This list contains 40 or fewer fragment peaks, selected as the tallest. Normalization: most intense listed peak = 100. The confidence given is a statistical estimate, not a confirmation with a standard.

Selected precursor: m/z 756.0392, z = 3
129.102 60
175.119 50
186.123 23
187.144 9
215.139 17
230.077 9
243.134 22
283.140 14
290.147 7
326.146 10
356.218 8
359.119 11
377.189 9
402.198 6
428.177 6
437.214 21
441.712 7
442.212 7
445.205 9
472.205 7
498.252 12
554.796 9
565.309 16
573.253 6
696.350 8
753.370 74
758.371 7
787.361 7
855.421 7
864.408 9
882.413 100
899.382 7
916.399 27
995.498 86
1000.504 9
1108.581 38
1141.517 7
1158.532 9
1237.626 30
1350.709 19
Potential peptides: {"(carb)-DGKTLNDELEIIEGMKFDR": "secure"}
Elemental formula: C96H156N26O35S
Monoisotopic mass: 2265.0947 Da
Error: +0.5 ppm
Share of listed intensity explained: 86%
Bond coverage: 13 of 18
Precursor neutral mass: 2265.096 Da
Peak identities:
129.102 60 ?
175.119 50 y1
186.123 23 GK internal
187.144 9 TL-CO internal
215.139 17 TL internal
230.077 9 ND internal
243.134 22 EL internal
283.140 14 ?
290.147 7 y2
326.146 10 b3-H2O
356.218 8 LEI internal
359.119 11 NDE internal
377.189 9 y6^2
402.198 6 ?
428.177 6 b4-NH3
437.214 21 y3
441.712 7 y7^2
442.212 7 y7^2 iso1
445.205 9 b4
472.205 7 LNDE internal
498.252 12 y8^2
554.796 9 y9^2
565.309 16 y4
573.253 6 ?
696.350 8 y5
753.370 74 y6
758.371 7 ?
787.361 7 b7
855.421 7 ?
864.408 9 y7-H2O
882.413 100 y7
899.382 7 b8-NH3
916.399 27 b8
995.498 86 y8
1000.504 9 ?
1108.581 38 y9
1141.517 7 ?
1158.532 9 b10
1237.626 30 y10
1350.709 19 y11

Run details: The origin of the sample is Homo sapiens. Experimental condition: clinical group: histologically normal; time: fetal; material: ovary; extract: basic reversed-phase peptide fractionation; method: basic reversed-phase fractionation, LTQ Orbitrap Elite; fraction: 08. Digested with trypsin. The technique used to fragment the peptides was HCD.